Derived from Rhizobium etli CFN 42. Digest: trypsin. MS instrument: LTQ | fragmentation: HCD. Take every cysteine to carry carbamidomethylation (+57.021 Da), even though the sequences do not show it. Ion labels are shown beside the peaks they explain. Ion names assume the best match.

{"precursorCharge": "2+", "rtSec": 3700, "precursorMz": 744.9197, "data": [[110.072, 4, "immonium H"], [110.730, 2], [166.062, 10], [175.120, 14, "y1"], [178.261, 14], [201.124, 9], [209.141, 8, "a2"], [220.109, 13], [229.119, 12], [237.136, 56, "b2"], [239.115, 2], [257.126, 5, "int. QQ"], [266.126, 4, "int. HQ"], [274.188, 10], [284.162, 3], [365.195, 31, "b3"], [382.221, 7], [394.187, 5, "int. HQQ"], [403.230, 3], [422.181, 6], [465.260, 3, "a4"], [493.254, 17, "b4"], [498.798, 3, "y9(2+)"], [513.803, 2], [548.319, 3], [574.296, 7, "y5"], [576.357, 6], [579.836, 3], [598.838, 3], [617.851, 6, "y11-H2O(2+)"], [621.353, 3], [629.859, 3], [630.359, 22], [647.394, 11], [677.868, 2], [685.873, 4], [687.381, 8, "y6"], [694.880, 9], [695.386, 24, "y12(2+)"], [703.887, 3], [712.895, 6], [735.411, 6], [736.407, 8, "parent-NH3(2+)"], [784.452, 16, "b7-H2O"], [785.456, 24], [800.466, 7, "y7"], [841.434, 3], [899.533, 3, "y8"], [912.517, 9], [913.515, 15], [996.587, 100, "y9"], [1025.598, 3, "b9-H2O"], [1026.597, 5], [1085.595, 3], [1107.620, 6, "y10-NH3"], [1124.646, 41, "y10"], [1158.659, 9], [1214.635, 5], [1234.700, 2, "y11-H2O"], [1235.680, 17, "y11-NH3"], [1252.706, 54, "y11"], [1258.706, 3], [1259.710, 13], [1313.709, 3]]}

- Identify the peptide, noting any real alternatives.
  - VHQQPVLIQAAER (confidence 99%)

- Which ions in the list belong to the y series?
  y1, y5, y6, y7, y8, y9, y10, y11 and y12.

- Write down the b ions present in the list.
  b2, b3 and b4.

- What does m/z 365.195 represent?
  The ion b3 gives the peak at m/z 365.195; it corresponds to the first 3 residues (VHQ), charge 1+.